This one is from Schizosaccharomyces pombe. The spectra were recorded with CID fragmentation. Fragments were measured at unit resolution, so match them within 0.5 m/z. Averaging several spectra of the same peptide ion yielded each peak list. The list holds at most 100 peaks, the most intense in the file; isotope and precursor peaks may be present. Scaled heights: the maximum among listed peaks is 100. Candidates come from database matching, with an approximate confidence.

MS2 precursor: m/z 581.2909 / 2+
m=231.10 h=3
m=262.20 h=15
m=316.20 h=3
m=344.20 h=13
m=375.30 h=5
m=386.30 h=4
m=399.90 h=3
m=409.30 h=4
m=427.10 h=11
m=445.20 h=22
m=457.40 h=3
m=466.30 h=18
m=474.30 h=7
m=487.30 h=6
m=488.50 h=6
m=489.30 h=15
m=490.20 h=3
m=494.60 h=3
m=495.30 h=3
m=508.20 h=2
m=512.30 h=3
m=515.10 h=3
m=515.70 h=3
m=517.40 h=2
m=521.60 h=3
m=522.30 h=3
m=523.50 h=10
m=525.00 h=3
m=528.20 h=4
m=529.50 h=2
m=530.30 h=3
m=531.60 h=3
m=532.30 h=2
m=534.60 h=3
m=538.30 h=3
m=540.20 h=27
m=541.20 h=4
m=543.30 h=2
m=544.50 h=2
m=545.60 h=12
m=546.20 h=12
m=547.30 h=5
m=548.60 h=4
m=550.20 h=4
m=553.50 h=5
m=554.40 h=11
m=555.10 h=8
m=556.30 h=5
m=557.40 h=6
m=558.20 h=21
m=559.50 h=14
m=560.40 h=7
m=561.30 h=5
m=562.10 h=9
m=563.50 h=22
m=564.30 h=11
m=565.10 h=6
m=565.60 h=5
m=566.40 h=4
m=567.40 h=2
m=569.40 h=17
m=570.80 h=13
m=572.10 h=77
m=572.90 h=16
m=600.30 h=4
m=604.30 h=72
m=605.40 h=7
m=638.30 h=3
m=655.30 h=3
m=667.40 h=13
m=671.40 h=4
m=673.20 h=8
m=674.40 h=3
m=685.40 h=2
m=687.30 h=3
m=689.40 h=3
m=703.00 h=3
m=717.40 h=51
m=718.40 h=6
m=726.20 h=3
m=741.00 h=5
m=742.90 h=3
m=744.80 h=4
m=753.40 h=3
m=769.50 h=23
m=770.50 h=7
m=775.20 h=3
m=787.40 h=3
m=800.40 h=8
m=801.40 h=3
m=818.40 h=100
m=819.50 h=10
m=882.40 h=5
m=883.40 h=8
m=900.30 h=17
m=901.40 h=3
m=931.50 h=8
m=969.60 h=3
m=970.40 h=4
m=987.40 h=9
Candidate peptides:
- DDITLDNLSR	high
Calculated mass: 1160.5673 Da | Taxon: Schizosaccharomyces pombe
Fragment annotation:
231.10,b2
262.20,y2
316.20,a3
344.20,b3
375.30,y3
427.10,b4-18
445.20,b4
466.30,y8^2
489.30,y4
490.20,y4+i
540.20,b5-18
541.20,b5-18+i
558.20,b5
572.10,precursor-18^2
604.30,y5
605.40,y5+i
655.30,b6-18
717.40,y6
718.40,y6+i
787.40,b7
800.40,y7-18
818.40,y7
819.50,y7+i
882.40,b8-18
883.40,b8-17
900.30,b8
901.40,b8+i
931.50,y8
970.40,b9-17
987.40,b9